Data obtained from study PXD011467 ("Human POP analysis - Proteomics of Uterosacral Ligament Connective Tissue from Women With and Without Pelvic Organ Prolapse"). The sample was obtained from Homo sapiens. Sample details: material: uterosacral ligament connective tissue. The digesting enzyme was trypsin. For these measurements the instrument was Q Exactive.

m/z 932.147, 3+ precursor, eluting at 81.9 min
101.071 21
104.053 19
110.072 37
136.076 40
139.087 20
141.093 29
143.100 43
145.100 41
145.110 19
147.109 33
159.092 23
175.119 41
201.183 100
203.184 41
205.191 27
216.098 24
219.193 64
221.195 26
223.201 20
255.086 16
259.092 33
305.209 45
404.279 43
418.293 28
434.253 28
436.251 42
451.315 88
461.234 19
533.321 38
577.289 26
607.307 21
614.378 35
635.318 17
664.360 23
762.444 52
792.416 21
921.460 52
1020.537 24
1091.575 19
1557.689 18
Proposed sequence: [iTRAQ8plex]-EVMQEVAQLSQFDEELYK[iTRAQ8plex]
Posterior probability: 0.99
Next best: n/a
Mods: an iTRAQ 8-plex tag on the N-terminus and an iTRAQ 8-plex tag on K18
Elemental formula: C110[13C]14H196N28[15N]2O40S
Share of listed intensity explained: 33%
Backbone bonds with an ion: 9 of 17
From protein: Serine--tRNA ligase, cytoplasmic (SARS1, P49591)
Position in protein: 232-249
Organism: Homo sapiens
Ion assignments:
imm Q: 101.07
imm M: 104.05
imm Y: 136.08
whole tag: 305.21
b1: 434.25
y1: 451.32
b2: 533.32
y2: 614.38
b3: 664.36
b4: 792.42
b5: 921.46
b6: 1020.54
b7: 1091.58